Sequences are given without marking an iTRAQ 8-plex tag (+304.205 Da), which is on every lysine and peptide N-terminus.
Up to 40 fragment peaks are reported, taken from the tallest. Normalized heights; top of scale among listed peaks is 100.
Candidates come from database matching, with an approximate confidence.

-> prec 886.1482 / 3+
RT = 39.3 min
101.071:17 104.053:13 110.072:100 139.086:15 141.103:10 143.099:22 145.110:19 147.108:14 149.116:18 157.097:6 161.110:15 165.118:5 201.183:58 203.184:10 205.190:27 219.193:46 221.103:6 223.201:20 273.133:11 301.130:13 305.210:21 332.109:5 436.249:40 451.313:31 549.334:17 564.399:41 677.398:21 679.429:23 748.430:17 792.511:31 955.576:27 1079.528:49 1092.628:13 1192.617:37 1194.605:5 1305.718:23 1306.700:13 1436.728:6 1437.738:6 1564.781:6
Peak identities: y1 (451.31), y2 (564.40), y3 (679.43), y4 (792.51), y5 (955.58), y6 (1092.63), b1 (436.25), b2 (549.33), b3 (677.40), b4 (748.43), b7 (1079.53), b8 (1192.62), b9 (1305.72), b10 (1436.73), b11 (1564.78), internal HY-CO (273.13), internal HY (301.13), internal SED (332.11), imm Q (101.07), imm M (104.05), imm H (110.07), intact tag (305.21), b10 isotope (1437.74)
Candidate sequences:
* MLQASEDLLMQHYIDLK (99%)
PTMs: only the fixed ones | Formula: C104[13C]14H194N28[15N]2O34S2 | Share of listed intensity explained: 65% | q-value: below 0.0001 | Neutral mass: 2655.423 Da

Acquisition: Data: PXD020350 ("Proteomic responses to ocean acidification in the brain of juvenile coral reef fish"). Taxonomy: Acanthochromis polyacanthus. Sample conditions: material: whole brain; time: juvenile, 5 weeks old; extract: protein, tryptic peptides, SCX fractionated; mixed channels: control and elevated CO2 (short-term, long-term, inter-generational) for sensitive and tolerant parental phenotypes. Digestion protease: trypsin. Instrument for these spectra: Q Exactive HF.